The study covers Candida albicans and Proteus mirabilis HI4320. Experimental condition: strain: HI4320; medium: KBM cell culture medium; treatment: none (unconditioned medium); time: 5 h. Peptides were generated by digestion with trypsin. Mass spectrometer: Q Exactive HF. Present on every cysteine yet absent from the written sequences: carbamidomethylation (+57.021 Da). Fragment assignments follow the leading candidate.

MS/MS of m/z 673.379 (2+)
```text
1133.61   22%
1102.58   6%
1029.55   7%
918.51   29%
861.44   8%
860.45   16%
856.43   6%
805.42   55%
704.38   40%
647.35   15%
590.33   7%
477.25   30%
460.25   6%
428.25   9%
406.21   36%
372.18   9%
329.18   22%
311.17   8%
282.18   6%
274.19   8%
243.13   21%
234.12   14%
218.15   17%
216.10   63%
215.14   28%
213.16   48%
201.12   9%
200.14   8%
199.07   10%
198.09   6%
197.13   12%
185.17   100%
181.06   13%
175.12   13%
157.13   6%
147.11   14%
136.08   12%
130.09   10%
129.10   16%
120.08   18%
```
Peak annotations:
ion	m/z
y1+	147.11
y2+	218.15
y4+	406.21
y5+	477.25
y6+	590.33
y7+	647.35
y8+	704.38
y9+	805.42
y10+	918.51
y12+	1133.61
b2+	213.16
b4+	428.25
y1-H2O+	129.10
y1-NH3+	130.09
y2-H2O+	200.14
y2-NH3+	201.12
y11-NH3+	1029.55
b3-H2O+	282.18
a2+	185.17
LT-H2O internal	197.13
SQ-H2O internal	198.09
LT internal	215.14
SQ internal	216.10
ISQ-H2O internal	311.17
ISQ internal	329.18
Putative peptide: VISQLTGGLAGMAK
Estimated confidence: high, 99%
Other possibilities: n/a
Elemental formula: C58H104N16O18S
Theoretical neutral mass: 1344.7435 Da
Explained intensity: 79%
Backbone bonds with an ion: 10 of 13
Protein's organism: Proteus mirabilis
Neutral mass: 1344.743 Da